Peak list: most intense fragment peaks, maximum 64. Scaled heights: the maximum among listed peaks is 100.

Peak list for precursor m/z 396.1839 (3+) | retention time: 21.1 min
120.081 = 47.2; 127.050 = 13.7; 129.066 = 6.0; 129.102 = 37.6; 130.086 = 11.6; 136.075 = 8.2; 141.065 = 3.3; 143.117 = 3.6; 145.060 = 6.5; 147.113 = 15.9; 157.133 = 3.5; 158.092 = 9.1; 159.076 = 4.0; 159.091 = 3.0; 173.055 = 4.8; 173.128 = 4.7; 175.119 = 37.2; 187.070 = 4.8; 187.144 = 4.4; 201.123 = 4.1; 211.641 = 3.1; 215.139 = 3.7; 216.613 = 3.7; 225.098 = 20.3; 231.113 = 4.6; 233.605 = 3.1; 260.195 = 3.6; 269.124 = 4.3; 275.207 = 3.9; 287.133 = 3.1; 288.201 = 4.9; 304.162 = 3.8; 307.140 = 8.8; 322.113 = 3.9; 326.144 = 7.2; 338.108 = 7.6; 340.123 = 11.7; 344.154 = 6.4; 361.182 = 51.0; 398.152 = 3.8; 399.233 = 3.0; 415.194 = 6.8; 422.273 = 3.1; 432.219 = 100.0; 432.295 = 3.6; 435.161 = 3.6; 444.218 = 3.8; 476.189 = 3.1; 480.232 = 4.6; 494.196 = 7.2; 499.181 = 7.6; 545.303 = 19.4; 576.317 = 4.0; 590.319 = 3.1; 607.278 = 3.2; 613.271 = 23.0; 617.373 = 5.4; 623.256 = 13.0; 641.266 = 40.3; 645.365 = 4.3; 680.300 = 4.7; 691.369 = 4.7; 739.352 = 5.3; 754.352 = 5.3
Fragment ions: 361.182 is y6-H2O(2+), 120.081 is immonium F, 129.102 is y1-H2O, 147.113 is y1, 130.086 is y1-NH3, 145.060 is a2, 739.352 is y6, 173.055 is b2, 275.207 is y2, 211.641 is y3(2+), 422.273 is y3
Candidate: GDQFDSDFKK
Chance of being right: 0.98
Chemical formula: C52H75N13O19; Calculated monoisotopic mass: 1185.5302 Da; Precursor mass error: -0.3 ppm; Matched intensity: 28%; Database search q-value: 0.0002; Observed mass: 1185.530 Da

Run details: This sample is of Arabidopsis thaliana origin. Proteins were subjected to digestion with trypsin. MS2 spectra: HCD, acquired on Orbitrap Exploris 480.